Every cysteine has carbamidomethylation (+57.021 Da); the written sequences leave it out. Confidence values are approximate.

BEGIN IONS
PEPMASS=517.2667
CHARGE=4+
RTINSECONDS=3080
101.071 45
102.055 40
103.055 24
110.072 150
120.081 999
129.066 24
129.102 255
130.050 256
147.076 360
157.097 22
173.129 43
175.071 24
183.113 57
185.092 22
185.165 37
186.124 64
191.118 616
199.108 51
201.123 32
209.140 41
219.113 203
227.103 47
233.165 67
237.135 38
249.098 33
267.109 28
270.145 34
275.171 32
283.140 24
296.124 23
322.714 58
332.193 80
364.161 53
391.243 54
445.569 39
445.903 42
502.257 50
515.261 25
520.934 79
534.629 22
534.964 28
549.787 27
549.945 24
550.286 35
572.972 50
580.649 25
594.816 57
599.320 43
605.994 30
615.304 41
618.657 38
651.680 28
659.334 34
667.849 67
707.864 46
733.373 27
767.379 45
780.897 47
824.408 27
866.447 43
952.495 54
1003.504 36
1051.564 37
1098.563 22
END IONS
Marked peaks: y1 147.08, y2 275.17, y10 1098.56, y10++ 549.79, y11++ 599.32, y12++ 667.85, y12+++ 445.57, y14++ 780.90, y14+++ 520.93, y15++ 824.41, y15+++ 549.95, b2 219.11, b3 332.19, b12+++ 445.90, y1-H2O 129.07, y1-NH3 130.05, b12-H2O++ 659.33, a2 191.12, internal SP-CO 157.10, internal LS-CO 173.13, internal SS 175.07, internal LS-H2O 183.11, internal SP 185.09, internal GK 186.12, internal PE-CO 199.11, internal LS 201.12, internal HV-CO 209.14, internal PE 227.10, internal HV 237.14, internal EH-H2O 249.10, internal EH 267.11, internal PEH 364.16, internal PEHVNR 733.37, Q immonium 101.07, E immonium 102.06, H immonium 110.07, F immonium 120.08, y10++ M+1 550.29
Top hit: AFLSSPEHVNRPINGN[Deamidated]GKQ
Assignment confidence: about even, 55%
Alternative assignments: AFLSSPEHVNRPIN[Deamidated]GNGKQ [less likely, 35%]; AFLSSPEHVN[Deamidated]RPINGNGKQ [less likely, 5%]
Localization is not certain.
Neutral mass: 2065.038 Da

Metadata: Organism of origin: Mus musculus. Experimental condition: fraction: SAX fraction pH 11. Digestion enzyme: trypsin. The experiment used HCD for fragmentation.